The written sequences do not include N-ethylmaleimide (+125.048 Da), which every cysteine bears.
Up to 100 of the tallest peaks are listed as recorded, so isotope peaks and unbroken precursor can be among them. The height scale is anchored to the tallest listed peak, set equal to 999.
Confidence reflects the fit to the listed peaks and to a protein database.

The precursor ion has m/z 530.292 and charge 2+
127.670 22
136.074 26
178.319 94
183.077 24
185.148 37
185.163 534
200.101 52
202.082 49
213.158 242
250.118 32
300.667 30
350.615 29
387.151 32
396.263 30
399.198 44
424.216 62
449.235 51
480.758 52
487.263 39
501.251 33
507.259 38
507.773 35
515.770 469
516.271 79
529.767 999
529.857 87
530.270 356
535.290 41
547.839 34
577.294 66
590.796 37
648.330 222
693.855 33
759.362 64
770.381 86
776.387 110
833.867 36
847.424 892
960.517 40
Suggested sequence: VIAQAQSGTGK - 75%; alternatively VLAQAQSGTGK - 25%
Mass alone cannot separate the I and L versions.
Annotation for the first candidate: y9 at 847.424, a2 at 185.163, b2 at 213.158, y7 at 648.330, y8 at 776.387, y6 at 577.294, y8-NH3 at 759.362, y9++ at 424.216, internal AQ at 200.101, y10++ at 480.758, y5 at 449.235, internal AQAQ at 399.198, y10 at 960.517

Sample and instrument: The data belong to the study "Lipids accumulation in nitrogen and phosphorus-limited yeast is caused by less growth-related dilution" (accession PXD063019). Organisms in this study: Yarrowia lipolytica and Rhodotorula toruloides. Experimental condition: strain: IFO0880; material: cells; method: label-free data-dependent acquisition, Orbitrap Fusion Lumos. The proteins had been digested by trypsin. Fragmented using HCD.